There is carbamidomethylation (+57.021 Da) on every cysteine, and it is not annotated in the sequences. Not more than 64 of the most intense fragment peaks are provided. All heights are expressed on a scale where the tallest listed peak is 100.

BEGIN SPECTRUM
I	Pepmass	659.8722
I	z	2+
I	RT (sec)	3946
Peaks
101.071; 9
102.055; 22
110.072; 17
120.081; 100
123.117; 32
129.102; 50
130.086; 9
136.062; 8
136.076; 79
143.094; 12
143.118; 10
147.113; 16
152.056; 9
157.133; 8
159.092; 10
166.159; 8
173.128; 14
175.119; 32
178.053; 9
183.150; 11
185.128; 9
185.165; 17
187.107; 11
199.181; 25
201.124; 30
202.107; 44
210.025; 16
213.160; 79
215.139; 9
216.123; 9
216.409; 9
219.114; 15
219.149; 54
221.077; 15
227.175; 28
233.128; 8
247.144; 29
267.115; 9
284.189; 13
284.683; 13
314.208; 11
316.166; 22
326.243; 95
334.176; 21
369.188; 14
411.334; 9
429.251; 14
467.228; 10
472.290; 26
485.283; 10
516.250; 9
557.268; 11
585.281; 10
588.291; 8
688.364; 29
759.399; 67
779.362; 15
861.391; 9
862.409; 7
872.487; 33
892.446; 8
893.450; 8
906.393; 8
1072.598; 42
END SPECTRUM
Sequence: FVSLIASEPSIR (very high)
Modified residues: none; Theoretical neutral mass: 1317.7293 Da; Error: +0.5 ppm; Cleavages seen: 7 of 11; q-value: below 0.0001; Stretches of unproven order: F1-V2, S7-E8, P9-I11
Interpreted peaks: 102.06 = imm(E), 120.08 = imm(F), 175.12 = y1, 219.15 = a2, 247.14 = b2, 314.21 = internal SLI, 316.17 = b3-H2O, 334.18 = b3, 429.25 = b4-H2O, 472.29 = y4, 688.36 = y6, 759.40 = y7, 872.49 = y8, 1072.60 = y10

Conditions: Sample source (organism): Ectocarpus siliculosus. Sample details: strain: Ec32; material: histones from isolated nuclei; extract: acid-extracted histones, SDS-PAGE gel band, protease digest. Digestion protease: trypsin. The measurements used Q Exactive HF-X as the mass spectrometer and HCD for fragmentation.